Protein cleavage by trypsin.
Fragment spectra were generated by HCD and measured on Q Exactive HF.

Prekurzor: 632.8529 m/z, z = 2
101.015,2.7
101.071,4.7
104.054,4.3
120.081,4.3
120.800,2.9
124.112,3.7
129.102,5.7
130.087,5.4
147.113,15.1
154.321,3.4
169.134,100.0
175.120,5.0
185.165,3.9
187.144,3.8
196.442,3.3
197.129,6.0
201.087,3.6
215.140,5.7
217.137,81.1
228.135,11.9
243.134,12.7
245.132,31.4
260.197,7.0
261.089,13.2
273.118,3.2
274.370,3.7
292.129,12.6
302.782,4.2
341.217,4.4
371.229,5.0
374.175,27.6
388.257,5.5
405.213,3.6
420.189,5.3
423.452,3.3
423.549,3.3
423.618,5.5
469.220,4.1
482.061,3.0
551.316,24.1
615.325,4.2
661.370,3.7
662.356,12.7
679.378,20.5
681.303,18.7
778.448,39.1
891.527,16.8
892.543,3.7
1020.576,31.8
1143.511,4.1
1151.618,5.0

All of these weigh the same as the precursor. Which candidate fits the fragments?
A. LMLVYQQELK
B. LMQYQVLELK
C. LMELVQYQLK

C fits best. Count the b and y ions that match: 5 for A, 5 for B and 11 for C.

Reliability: 99%
Fragment matches: 147.113 -> y1, 260.197 -> y2, 388.257 -> y3, 551.316 -> y4, 679.378 -> y5, 778.448 -> y6, 891.527 -> y7, 1020.576 -> y8, 1151.618 -> y9, 245.132 -> b2, 374.175 -> b3, 129.102 -> y1-H2O, 130.087 -> y1-NH3, 371.229 -> y3-NH3, 662.356 -> y5-NH3, 217.137 -> a2, 215.140 -> internal-EL-CO, 228.135 -> internal-VQ, 243.134 -> internal-EL, 261.089 -> internal-ME, 292.129 -> internal-QY, 341.217 -> internal-LVQ, 405.213 -> internal-YQL, 420.189 -> internal-QYQ, 101.071 -> immonium Q, 104.054 -> immonium M